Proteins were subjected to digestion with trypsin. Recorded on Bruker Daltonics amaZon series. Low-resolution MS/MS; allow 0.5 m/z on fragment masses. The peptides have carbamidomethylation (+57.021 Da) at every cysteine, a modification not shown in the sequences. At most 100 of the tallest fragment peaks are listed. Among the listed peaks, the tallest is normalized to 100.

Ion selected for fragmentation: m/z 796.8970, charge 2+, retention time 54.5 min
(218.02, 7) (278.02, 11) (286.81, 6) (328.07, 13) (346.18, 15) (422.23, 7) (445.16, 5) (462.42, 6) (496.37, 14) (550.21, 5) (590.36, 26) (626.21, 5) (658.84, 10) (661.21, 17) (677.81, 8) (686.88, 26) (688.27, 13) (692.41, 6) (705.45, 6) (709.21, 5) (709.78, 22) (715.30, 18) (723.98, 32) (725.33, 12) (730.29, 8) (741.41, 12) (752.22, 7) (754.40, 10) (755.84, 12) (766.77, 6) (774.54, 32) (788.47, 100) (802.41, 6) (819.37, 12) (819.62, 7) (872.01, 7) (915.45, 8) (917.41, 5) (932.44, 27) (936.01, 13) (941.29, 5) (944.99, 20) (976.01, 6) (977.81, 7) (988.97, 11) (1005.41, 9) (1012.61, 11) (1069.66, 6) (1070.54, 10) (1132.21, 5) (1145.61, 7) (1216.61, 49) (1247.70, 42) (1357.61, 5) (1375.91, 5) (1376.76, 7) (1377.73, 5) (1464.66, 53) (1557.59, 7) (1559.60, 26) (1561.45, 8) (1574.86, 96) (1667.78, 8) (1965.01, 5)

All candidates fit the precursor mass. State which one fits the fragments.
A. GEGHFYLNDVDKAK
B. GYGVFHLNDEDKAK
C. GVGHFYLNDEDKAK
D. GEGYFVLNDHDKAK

The peptide is GYGVFHLNDEDKAK (B). The b and y ion matches total 7 for A, 18 for B, 14 for C and 8 for D.

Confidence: 99%
Identified fragments: 218.02 y(2) | 278.02 b(3) | 328.07 y(3)-H2O | 346.18 y(3) | 496.37 a(5) | 590.36 y(5) | 661.21 b(6) | 677.81 y(12)-H2O++ | 686.88 y(12)++ | 688.27 y(6)-NH3 or b(12)++ | 705.45 y(6) | 723.98 b(13)++ | 774.54 b(7) | 802.41 y(7)-NH3 | 819.37 y(7) | 915.45 y(8)-NH3 | 932.44 y(8) | 1069.66 y(9) | 1216.61 y(10) | 1247.70 b(11) | 1357.61 b(12)-H2O